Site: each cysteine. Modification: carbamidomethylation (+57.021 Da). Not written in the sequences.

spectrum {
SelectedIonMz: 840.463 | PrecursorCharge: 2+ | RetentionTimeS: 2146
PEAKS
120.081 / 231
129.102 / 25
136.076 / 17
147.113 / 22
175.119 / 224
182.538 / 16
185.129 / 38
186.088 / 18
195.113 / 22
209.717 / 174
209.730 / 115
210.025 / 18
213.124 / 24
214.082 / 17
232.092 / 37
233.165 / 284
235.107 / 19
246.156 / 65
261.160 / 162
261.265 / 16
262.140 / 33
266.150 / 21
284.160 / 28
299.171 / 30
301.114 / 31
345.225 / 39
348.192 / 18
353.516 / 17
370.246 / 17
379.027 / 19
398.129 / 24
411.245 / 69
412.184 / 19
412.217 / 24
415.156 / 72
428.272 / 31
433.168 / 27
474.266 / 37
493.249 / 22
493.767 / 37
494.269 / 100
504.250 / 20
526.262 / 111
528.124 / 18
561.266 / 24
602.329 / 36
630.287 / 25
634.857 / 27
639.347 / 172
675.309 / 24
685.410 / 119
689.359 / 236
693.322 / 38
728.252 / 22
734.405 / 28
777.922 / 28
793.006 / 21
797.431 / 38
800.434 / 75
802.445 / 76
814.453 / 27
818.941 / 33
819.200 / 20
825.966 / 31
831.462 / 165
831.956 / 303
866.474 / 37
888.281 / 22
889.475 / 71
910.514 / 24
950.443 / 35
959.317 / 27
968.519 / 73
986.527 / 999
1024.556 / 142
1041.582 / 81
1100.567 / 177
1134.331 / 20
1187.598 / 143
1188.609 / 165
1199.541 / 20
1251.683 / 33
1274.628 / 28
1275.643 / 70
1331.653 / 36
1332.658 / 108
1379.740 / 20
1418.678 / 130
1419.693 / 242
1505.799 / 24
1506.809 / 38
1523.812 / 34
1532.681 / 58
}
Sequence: (+26.02)-VSAQNINIEASVPRR [90%]
PTMs: an acetaldehyde adduct on the N-terminus
Share of listed intensity explained: 28%
Cleavages seen: 10 of 14
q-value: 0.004
Source protein: Phycobilisome rod-core linker polypeptide CpcG (cpcG, P73093)
Order not fixed by the main ion series: N7-I8, A10-V12, P13-R14
Marked peaks: 175.119 is y1; 185.129 is a2; 195.113 is b2-H2O; 213.124 is b2; 266.150 is b3-H2O; 284.160 is b3; 411.245 is y3-NH3; 412.217 is b4; 428.272 is y3; 526.262 is b5; 634.857 is y11++; 639.347 is b6; 685.410 is y6; 734.405 is y13++; 777.922 is y14++; 797.431 is y7-NH3; 814.453 is y7; 831.462 is precursor-H2O++; 831.956 is precursor-NH3++; 866.474 is b8; 910.514 is y8-NH3; 1024.556 is y9-NH3; 1041.582 is y9; 1251.683 is y11-NH3; 1379.740 is y12-NH3; 1505.799 is b14; 1506.809 is b14 isotope

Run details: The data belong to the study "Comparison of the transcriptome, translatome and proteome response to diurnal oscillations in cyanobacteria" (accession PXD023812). Material from Synechocystis sp. PCC 6803 substr. GT-I was analysed. Sample details: strain: PCC 6803 substrain GT-I; material: cells; medium: BG-11; setting: turbidostat photobioreactor, artificial day-night light regime, 7% CO2. Proteolytic enzyme: trypsin. MS instrument: Q Exactive HF | fragmentation: HCD.